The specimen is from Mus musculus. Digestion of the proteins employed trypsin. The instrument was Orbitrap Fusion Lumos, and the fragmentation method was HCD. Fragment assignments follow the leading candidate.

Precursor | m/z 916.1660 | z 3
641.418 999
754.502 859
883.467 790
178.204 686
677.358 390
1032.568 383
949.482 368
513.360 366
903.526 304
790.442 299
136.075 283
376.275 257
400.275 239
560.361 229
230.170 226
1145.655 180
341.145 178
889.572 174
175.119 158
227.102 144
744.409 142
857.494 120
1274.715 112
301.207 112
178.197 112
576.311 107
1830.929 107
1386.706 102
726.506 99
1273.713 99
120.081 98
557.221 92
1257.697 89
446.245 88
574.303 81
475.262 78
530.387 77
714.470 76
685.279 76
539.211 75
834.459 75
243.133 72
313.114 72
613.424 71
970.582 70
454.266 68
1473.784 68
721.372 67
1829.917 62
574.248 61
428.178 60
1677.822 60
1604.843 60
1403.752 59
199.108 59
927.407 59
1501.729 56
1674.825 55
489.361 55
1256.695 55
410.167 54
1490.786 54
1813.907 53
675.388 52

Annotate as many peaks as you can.
ion	m/z
y1 +R	175.119
y4 +QAT	475.262
y5 +T	576.311
y6 +T	677.358
y7 +I	790.442
y8 +L	903.526
y9 +E	1032.568
y10 +L	1145.655
y11 +Q	1273.713
y16	1829.917
b1 +[TMT6plex]-A	301.207
b2 +V	400.275
b3 +L	513.360
b4 +Q	641.418
b5 +L	754.502
b9	1257.697
b11 +SE	1473.784
y11-17	1256.695
a4	613.424
a5	726.506
int. PE-28	199.108
int. PE	227.102
int. LE	243.133
int. PEN	341.145
int. PENS	428.178
int. PENSE	557.221
int. PENSEQ	685.279
imm. Y	136.075
tag ion	230.170
y11+i	1274.715
y16+i	1830.929

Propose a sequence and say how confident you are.
[TMT6plex]-AVLQLYPENSEQLELITTQATR
Probability: 99%
Other contenders: none close

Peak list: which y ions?
y1, y4, y5, y6, y7, y8, y9, y10, y11 and y16.